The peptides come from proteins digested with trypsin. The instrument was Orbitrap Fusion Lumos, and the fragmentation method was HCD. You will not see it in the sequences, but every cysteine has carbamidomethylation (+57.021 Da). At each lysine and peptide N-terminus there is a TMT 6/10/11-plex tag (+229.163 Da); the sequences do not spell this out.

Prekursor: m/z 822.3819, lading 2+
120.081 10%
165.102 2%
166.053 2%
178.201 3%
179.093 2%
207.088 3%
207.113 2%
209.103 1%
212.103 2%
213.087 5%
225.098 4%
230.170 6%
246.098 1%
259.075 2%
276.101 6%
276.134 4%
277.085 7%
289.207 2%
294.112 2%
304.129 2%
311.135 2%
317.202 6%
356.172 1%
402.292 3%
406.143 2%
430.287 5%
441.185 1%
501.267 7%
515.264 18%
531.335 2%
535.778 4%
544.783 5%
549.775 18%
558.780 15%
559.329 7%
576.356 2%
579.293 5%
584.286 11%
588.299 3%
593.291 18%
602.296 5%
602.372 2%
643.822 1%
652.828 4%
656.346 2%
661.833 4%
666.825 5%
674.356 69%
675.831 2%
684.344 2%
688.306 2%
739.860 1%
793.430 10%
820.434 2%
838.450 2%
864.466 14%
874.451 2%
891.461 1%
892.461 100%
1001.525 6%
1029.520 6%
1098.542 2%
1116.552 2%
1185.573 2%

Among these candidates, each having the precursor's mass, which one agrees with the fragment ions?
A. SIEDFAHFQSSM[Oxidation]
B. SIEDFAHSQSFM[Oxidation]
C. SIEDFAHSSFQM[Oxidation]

SIEDFAHSSFQM[Oxidation], choice C. Count the b and y ions that match: 10 for A, 11 for B and 15 for C.

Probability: 0.99
Marked peaks: 166.053 -> y1; 294.112 -> y2; 441.185 -> y3; 317.202 -> b1; 430.287 -> b2; 559.329 -> b3; 674.356 -> b4; 892.461 -> b6; 1029.520 -> b7; 515.264 -> b7^2; 1116.552 -> b8; 558.780 -> b8^2; 602.296 -> b9^2; 675.831 -> b10^2; 739.860 -> b11^2; 276.101 -> y2-H2O; 277.085 -> y2-NH3; 688.306 -> y6-CH4SO; 656.346 -> b4-H2O; 874.451 -> b6-H2O; 1098.542 -> b8-H2O; 549.775 -> b8-H2O^2; 1185.573 -> b9-H2O; 593.291 -> b9-H2O^2; 666.825 -> b10-H2O^2; 289.207 -> a1; 402.292 -> a2; 531.335 -> a3; 864.466 -> a6; 1001.525 -> a7; 207.088 -> internal-HS-H2O; 209.103 -> internal-AH; 225.098 -> internal-HS; 276.134 -> internal-FQ; 356.172 -> internal-FAH; 120.081 -> Imm-F; 230.170 -> tag ion